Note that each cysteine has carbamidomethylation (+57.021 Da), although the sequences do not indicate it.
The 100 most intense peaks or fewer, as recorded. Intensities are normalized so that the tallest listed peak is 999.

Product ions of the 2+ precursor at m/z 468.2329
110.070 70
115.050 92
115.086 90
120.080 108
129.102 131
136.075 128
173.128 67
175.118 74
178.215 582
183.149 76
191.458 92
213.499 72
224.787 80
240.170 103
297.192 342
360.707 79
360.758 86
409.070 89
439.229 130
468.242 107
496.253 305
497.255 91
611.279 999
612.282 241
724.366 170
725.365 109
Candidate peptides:
1. GGPLDGTYR | 0.99
Mods: none | Elemental formula: C40H62N12O14 | Calculated monoisotopic mass: 934.4508 Da | Precursor error: +0.4 ppm | Intensity explained: 52% | Bonds covered: 6 of 8 | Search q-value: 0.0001 | Protein match: Carbonic anhydrase 2 (CA2, P00918) | Residues: 81-89 | Precursor neutral mass: 934.451 Da | Order not shown by the fragments: T7-Y8
Peaks accounted for:
* 175.118 = y1
* 439.229 = y3
* 496.253 = y4
* 611.279 = y5
* 724.366 = y6
* 115.050 = b2
* 136.075 = immonium Y
* 497.255 = y4 isotope
* 612.282 = y5 isotope
* 725.365 = y6 isotope

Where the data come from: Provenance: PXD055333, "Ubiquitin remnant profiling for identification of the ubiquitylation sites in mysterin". The sample derives from Homo sapiens. The proteins were cleaved with trypsin. The instrument was Orbitrap Fusion Lumos, and the fragmentation method was HCD.